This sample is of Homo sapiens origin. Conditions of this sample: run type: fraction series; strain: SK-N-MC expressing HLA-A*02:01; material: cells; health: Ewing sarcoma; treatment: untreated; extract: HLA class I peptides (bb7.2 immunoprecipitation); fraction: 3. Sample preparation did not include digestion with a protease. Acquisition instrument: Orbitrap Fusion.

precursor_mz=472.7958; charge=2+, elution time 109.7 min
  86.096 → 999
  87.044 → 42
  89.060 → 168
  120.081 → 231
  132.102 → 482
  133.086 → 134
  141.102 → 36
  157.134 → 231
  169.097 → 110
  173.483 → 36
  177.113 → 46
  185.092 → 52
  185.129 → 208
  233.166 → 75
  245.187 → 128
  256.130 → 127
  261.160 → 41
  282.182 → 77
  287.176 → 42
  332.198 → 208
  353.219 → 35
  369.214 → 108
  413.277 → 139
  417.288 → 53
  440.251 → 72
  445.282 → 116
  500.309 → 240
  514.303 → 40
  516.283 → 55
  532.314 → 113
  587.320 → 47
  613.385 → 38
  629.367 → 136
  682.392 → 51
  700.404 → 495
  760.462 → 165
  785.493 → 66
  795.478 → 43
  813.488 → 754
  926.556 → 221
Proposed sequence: ALFISPALI 0.99
Calculated monoisotopic mass: 943.5743 Da
Intensity explained: 86%
Cleavages seen: 7 of 8
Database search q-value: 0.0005
Taxon: Homo sapiens
Order not shown by the fragments: A1-L2
Fragment assignments:
86.096 → L/I immonium
120.081 → F immonium
132.102 → y1
141.102 → int. PA-CO
157.134 → a2
169.097 → int. PA
185.092 → int. SP
185.129 → b2
233.166 → int. LF-CO
245.187 → y2
256.130 → int. SPA
261.160 → int. LF
282.182 → int. PAL
332.198 → b3
369.214 → int. ISPA
413.277 → y4
417.288 → a4
445.282 → b4
500.309 → y5
514.303 → b5-H2O
532.314 → b5
629.367 → b6
682.392 → b7-H2O
700.404 → b7
760.462 → y7
785.493 → a8
795.478 → b8-H2O
813.488 → b8